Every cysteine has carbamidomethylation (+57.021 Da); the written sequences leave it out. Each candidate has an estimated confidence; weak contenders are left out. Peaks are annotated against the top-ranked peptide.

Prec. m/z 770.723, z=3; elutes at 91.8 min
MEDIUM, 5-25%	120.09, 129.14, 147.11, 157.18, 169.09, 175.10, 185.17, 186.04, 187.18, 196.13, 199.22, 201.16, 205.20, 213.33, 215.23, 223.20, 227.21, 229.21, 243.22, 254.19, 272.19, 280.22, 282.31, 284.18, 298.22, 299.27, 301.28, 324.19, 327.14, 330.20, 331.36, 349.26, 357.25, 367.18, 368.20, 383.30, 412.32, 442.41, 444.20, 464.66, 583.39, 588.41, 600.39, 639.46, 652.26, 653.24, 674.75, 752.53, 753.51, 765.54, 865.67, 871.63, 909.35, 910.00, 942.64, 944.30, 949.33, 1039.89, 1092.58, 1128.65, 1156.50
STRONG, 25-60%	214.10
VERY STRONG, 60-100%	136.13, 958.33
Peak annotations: y1 +K = 147.11, y3 +PG = 301.28, y5^2 +M(ox)M(ox) = 298.22, y6 +G = 652.26, y7 +I = 765.54, y11 = 1156.50, b3 +ASL = 272.19, b10 = 871.63, b11 +A = 942.64, y1-18 = 129.14, y3-17 = 284.18, b3-18 = 254.19, y7^2 or b5-17 = 383.30, Imm-Y = 136.13, y6 M+1 = 653.24
Putative peptide: ASLAGVSGLDALVGGNYIGM(ox)M(ox)PGK (90%)
Modifications: oxidation on M20 and oxidation on M21; Share of listed intensity explained: 27%; Bonds covered: 9 of 23; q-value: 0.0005

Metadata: The sample was prepared from Salmonella phage SPN3US. Recorded for this sample: material: cells; medium: M9CA medium with glucose. enzyme=trypsin. Measured on Orbitrap Fusion Lumos. The fragment scans are low resolution (about ±0.5 m/z).